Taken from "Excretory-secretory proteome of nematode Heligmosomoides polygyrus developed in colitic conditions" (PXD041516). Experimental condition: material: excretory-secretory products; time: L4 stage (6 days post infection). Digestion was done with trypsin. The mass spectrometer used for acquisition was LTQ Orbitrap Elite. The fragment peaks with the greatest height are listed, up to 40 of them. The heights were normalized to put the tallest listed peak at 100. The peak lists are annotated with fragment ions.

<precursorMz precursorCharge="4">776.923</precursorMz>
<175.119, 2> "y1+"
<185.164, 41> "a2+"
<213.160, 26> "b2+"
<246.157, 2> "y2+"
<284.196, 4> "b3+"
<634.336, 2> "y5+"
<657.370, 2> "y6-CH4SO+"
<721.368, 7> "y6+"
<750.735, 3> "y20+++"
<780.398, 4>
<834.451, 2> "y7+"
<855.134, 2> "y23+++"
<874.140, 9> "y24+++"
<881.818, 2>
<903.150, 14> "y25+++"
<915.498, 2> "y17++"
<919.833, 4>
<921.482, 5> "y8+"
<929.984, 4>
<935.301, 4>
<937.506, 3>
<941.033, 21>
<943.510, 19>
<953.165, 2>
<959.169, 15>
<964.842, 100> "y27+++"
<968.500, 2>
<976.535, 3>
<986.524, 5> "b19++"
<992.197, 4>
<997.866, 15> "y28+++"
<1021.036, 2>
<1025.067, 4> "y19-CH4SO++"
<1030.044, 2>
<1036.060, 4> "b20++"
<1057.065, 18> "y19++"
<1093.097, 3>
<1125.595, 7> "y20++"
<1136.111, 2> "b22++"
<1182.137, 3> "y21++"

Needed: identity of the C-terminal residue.
Arginine (R)

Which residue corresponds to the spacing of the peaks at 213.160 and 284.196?
Gap of 71.036 observed, consistent with residue mass 71.037 for alanine (A).

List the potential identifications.
#1 IVANSGSILHPWATRPAEAVLSLSM(+15.99)QLAR (confident, 99%)

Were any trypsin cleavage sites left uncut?
No site was missed.

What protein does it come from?
Carboxylic ester hydrolase (ACE-1, F6LW93), residues 242 to 270.